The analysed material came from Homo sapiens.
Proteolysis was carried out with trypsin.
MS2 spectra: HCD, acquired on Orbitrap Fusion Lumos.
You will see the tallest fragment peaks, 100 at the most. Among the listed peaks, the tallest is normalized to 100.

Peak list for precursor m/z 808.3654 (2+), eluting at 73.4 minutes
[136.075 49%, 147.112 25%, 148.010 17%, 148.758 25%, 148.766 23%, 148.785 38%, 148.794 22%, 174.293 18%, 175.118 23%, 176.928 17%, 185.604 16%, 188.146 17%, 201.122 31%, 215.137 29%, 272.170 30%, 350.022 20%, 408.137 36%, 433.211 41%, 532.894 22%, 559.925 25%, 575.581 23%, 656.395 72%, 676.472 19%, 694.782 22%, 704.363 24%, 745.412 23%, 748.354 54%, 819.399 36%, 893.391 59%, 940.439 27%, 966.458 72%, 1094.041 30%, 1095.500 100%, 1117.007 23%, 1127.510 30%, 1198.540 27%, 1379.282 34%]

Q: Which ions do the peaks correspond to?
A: imm. Y = 136.075; y1 = 175.118; b3 = 408.137; y4 = 433.211; y7 = 748.354; y9 = 966.458; y10 = 1095.500

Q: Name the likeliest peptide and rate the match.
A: EDYIEFASLDGSNR 99%

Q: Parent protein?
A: Prolow-density lipoprotein receptor-related protein 1 (LRP1, Q07954), residues 3210 to 3223.

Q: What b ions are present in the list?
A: b3.

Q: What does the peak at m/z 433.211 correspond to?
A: The peak at m/z 433.211 is y4: the last 4 residues (GSNR), charge 1+.

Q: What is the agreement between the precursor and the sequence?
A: The error is 0.0 ppm, given a calculated m/z of 808.3654.